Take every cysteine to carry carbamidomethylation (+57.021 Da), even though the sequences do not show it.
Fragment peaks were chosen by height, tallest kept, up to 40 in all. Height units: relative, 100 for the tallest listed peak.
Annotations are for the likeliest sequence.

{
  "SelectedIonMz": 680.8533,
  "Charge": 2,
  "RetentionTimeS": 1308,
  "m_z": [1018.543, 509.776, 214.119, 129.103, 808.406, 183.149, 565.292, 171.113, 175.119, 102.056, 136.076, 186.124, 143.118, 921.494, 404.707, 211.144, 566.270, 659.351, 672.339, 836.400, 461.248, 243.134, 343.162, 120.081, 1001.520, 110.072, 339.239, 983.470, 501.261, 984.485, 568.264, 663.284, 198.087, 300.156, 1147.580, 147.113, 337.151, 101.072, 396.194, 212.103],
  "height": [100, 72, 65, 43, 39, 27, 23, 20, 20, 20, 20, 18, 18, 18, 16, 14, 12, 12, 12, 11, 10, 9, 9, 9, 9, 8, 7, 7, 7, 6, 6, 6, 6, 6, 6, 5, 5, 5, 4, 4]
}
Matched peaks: 175.119 y1 +R | 566.270 y4 +NNY | 808.406 y6 +KN | 404.707 y6^2 | 921.494 y7 +L | 461.248 y7^2 | 1018.543 y8 +P | 509.776 y8^2 | 1147.580 y9 +E | 214.119 b2 +[Carbamyl]-GL | 343.162 b3 +E | 663.284 y5-NH3 | 396.194 y6-NH3^2 | 1001.520 y8-NH3 | 501.261 y8-NH3^2 | 565.292 y9-H2O^2 | 186.124 a2 | 672.339 p-NH3^2 | 183.149 internal PL-CO | 211.144 internal PL | 243.134 internal LE | 339.239 internal PLK | 102.056 E immonium | 136.076 Y immonium
Best candidate: [Carbamyl]-GLEPLKNNNYR
Est. probability: 0.99
Monoisotopic mass: 1359.6895 Da
Intensity explained: 76%
Protein's organism: Homo sapiens
Neutral mass: 1359.692 Da

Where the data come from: The sample was sourced from Homo sapiens. Conditions of this sample: material: lung tissue; clinical group: lung squamous cell carcinoma tumor; method: label-free LC-MS/MS, Q Exactive, basic reversed-phase fractionation; fraction: bRPLC fraction 10. The protein sample was treated with trypsin for digestion. The spectra were recorded with HCD fragmentation.